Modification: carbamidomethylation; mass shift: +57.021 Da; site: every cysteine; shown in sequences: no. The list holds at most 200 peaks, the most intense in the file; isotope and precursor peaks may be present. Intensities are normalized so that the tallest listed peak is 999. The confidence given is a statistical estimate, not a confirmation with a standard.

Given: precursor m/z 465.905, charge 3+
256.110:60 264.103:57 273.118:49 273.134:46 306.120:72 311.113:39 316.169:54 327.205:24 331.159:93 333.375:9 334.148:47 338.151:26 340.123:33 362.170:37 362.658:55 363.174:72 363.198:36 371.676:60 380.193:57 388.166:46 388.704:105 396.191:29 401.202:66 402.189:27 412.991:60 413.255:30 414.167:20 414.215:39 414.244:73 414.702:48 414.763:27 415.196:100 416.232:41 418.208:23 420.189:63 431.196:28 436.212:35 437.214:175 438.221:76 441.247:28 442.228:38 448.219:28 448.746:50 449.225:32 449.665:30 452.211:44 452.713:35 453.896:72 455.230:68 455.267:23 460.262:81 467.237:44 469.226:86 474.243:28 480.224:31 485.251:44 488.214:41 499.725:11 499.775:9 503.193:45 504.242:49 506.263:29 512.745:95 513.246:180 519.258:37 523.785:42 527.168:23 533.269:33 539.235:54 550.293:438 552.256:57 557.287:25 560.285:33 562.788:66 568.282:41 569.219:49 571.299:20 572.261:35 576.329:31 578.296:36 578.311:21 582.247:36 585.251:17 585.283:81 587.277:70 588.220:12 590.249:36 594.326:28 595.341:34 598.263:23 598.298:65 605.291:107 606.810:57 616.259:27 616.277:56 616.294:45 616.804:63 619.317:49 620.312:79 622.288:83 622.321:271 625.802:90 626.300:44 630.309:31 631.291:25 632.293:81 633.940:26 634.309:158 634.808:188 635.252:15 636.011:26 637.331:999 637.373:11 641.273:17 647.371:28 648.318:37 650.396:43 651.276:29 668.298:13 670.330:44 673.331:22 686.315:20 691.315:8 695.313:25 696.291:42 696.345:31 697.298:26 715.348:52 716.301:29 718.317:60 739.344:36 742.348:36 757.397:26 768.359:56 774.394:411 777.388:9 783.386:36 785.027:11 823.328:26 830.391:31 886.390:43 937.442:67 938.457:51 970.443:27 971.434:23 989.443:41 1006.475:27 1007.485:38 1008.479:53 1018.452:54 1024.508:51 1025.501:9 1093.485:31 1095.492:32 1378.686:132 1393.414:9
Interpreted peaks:
437.214,y3
550.293,y4
637.331,y5
774.394,y6
937.442,y7
469.226,y7 2+
512.745,y8 2+
634.309,y11 2+
622.321,b6
380.193,b7 2+
273.118,y2-NH3
420.189,y3-NH3
533.269,y4-NH3
619.317,y5-H2O
620.312,y5-NH3
1006.475,y8-H2O
504.242,y8-NH3 2+
625.802,y11-NH3 2+
441.247,b5-H2O
442.228,b5-NH3
605.291,b6-NH3
742.348,b7-NH3
371.676,b7-NH3 2+
414.702,b8-H2O 2+
415.196,b8-NH3 2+
594.326,a6
331.159,internal GSVS
485.251,internal HSIF
438.221,y3 M+1
626.300,y11-NH3 2+ M+1
634.808,y11 2+ M+1
Best hit: KGSVSYHSIFDR 0.99
Mods: none | Elemental formula: C62H94N18O19 | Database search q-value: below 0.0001 | Measured neutral mass: 1394.693 Da | Order not fixed by the main ion series: G2-V4, F10-R12

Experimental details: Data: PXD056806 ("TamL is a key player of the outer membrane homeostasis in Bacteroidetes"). Origin (species): Flavobacterium johnsoniae. Experimental condition: medium: CYE medium. The enzyme used for digestion was trypsin. For these measurements the instrument was timsTOF Pro.